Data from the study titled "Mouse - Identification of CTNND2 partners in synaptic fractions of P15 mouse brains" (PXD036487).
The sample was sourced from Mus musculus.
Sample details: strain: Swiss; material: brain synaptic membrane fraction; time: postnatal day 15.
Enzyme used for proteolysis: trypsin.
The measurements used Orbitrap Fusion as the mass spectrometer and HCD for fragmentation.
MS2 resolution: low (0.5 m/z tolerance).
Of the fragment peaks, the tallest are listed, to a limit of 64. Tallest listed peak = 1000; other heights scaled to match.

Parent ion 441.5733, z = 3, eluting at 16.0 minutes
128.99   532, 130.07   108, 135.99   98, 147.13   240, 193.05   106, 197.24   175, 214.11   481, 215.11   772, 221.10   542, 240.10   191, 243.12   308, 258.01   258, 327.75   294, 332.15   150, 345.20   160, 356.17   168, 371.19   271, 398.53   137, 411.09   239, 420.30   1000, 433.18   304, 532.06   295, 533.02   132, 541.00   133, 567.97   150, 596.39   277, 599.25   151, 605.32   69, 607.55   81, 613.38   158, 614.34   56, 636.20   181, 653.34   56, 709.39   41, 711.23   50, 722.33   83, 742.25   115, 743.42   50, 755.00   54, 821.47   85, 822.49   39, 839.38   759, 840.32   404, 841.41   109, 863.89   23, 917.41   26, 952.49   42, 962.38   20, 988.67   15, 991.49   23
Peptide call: LEQIPEGSHKGK 99%
Modified residues: none | Chemical formula: C57H95N17O19 | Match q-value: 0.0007 | Observed mass: 1321.698 Da
Assigned peaks:
128.99   532 "none", 130.07   108 "none", 135.99   98 "none", 147.13   240 "y1", 193.05   106 "none", 197.24   175 "none", 214.11   481 "none", 215.11   772 "a2", 221.10   542 "none", 240.10   191 "none", 243.12   308 "b2", 258.01   258 "none", 327.75   294 "none", 332.15   150 "y3", 345.20   160 "none", 356.17   168 "b6 2+", 371.19   271 "b3", 398.53   137 "none", 411.09   239 "none", 420.30   1000 "y8 2+", 433.18   304 "none", 532.06   295 "none", 533.02   132 "none", 541.00   133 "y10 2+", 567.97   150 "none", 596.39   277 "y11-H2O 2+ or y6-NH3", 599.25   151 "none", 605.32   69 "y11 2+", 607.55   81 "none", 613.38   158 "y6", 614.34   56 "y6 isotope", 636.20   181 "none", 653.34   56 "none", 709.39   41 "none", 711.23   50 "none", 722.33   83 "none", 742.25   115 "y7", 743.42   50 "y7 isotope", 755.00   54 "none", 821.47   85 "none", 822.49   39 "none", 839.38   759 "y8", 840.32   404 "y8 isotope", 841.41   109 "none", 863.89   23 "none", 917.41   26 "none", 952.49   42 "y9", 962.38   20 "none", 988.67   15 "none", 991.49   23 "b9"